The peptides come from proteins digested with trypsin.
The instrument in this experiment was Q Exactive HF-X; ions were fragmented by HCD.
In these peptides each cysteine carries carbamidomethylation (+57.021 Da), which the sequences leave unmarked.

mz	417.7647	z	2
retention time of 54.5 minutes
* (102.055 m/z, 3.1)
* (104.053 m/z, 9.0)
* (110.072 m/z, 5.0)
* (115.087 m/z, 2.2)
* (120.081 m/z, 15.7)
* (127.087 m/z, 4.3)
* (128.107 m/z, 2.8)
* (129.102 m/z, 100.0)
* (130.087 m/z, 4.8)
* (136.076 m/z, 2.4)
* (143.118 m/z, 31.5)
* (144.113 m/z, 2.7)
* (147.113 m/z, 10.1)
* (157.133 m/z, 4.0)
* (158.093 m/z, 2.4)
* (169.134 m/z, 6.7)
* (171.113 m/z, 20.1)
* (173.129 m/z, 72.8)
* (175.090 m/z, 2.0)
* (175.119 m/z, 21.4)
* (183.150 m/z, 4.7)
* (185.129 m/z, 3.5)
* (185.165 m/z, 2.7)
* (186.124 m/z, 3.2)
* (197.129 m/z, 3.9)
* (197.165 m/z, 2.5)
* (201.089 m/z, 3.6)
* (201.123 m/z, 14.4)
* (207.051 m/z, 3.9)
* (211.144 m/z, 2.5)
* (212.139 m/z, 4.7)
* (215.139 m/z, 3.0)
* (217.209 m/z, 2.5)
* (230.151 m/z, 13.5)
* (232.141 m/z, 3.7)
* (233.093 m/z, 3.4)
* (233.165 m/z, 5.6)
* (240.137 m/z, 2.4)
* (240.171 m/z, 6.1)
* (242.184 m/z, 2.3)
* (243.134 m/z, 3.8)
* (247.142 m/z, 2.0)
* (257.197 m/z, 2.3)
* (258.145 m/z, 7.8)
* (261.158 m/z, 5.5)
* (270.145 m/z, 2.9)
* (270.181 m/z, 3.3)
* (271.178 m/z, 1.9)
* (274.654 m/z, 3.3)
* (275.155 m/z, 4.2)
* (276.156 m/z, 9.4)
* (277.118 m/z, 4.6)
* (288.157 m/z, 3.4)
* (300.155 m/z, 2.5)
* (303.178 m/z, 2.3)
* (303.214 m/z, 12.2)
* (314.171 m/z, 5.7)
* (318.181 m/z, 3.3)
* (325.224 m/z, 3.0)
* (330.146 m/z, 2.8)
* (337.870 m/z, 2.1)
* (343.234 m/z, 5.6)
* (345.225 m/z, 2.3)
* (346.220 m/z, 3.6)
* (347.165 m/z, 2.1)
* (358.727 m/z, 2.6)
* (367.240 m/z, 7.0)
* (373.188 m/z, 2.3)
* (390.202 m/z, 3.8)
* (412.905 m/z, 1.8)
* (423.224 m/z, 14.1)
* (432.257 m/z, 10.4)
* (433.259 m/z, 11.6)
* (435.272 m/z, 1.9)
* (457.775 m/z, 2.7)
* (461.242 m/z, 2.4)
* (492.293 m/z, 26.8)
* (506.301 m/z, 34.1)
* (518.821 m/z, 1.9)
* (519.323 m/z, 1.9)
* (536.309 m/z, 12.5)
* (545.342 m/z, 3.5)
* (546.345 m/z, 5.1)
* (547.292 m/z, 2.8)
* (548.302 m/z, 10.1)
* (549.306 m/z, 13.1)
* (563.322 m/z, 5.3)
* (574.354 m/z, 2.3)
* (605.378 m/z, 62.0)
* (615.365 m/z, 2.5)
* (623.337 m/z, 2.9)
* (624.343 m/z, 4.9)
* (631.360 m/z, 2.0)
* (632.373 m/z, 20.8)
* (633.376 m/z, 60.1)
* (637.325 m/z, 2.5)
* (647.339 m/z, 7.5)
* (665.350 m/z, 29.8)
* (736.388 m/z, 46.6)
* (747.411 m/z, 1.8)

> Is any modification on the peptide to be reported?
No modification to report.

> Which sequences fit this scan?
TKLGFLR
Confidence: near certain, 99%

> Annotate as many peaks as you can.
F immonium (120.081); y1-NH3 (158.093); y1 (175.119); b2-H2O (212.139); b2 (230.151); y2-NH3 (271.178); b3-H2O (325.224); b3 (343.234); y6-NH3²⁺ (358.727); y6²⁺ (367.240); y3 (435.272); y4 (492.293); y5 (605.378)
Likely also present: VAELFEK, charge 2, m/z 418.23; its peaks: y1 (147.113); b2 (171.113); y2 (276.156); b3 (300.155); y3 (423.224); y4 (536.309); y5 (665.350); y6 (736.388)